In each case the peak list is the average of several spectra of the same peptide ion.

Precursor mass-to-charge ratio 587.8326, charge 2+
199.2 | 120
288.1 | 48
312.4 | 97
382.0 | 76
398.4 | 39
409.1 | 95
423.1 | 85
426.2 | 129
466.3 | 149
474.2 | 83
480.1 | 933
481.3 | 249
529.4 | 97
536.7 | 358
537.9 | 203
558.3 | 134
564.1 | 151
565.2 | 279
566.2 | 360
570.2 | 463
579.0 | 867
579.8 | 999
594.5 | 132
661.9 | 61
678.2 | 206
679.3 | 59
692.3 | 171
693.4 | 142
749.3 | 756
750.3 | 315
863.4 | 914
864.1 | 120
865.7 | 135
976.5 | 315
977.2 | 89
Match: TPLNGVIGFTR [99%]
Intensity explained: 71%
Cleavages seen: 6 of 10
Protein match: Signal transduction histidine-protein kinase BarA (barA, P0AEC5)
Taxon: Escherichia coli
Explained peaks: 423.1: y(3) | 480.1: y(4) | 692.3: y(6) | 749.3: y(7) | 863.4: y(8) | 976.5: y(9) | 199.2: b(2) | 426.2: b(4) | 288.1: y(5)-H2O++ | 409.1: b(4)-NH3 | 466.3: b(5)-NH3 | 565.2: b(6)-NH3 | 678.2: b(7)-NH3 | 398.4: a(4) | 579.0: parent-H2O++ | 579.8: parent-NH3++ | 481.3: y(4) M+1 | 679.3: b(7)-NH3 M+1 | 750.3: y(7) M+1

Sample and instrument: The sample comes from Escherichia coli. Frag. method: CID. Expect fragment mass errors of up to 0.5 m/z.